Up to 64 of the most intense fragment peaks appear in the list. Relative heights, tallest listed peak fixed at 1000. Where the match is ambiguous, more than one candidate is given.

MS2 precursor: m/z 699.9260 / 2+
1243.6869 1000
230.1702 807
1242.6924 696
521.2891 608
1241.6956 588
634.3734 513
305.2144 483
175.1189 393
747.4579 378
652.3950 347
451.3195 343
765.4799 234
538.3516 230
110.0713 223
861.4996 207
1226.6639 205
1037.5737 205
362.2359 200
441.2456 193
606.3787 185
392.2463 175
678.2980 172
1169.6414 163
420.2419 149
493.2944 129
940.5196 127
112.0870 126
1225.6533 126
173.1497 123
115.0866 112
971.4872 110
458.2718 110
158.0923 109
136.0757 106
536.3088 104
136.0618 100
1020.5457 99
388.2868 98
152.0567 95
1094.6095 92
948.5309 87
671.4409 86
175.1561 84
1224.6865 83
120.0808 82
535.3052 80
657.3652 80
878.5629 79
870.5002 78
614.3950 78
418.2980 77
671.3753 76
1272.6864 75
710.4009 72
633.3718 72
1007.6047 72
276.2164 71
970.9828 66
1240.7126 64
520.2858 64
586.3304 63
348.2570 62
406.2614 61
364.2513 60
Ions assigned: 305.21: tag ion, 364.25: a(1), 392.25: b(1), 451.32: y(1), 493.29: a(2), 521.29: b(2), 538.35: y(2), 606.38: a(3), 634.37: b(3), 652.40: y(3), 747.46: b(4), 765.48: y(4), 861.50: b(5), 878.56: y(5), 948.53: b(6), 1007.60: y(6)
Candidates, best first:
#1 [TMTpro]-SEIINSK[TMTpro], probability 99%
Calculated monoisotopic mass: 1397.8375 Da | Error: -0.1 ppm | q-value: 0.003 | Organism: Homo sapiens

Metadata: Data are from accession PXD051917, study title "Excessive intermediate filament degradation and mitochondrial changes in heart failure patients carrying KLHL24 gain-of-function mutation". Species sampled: Homo sapiens. Digestion of the proteins employed trypsin. The fragmentation method was HCD, and the measurements were made on Orbitrap Exploris 480.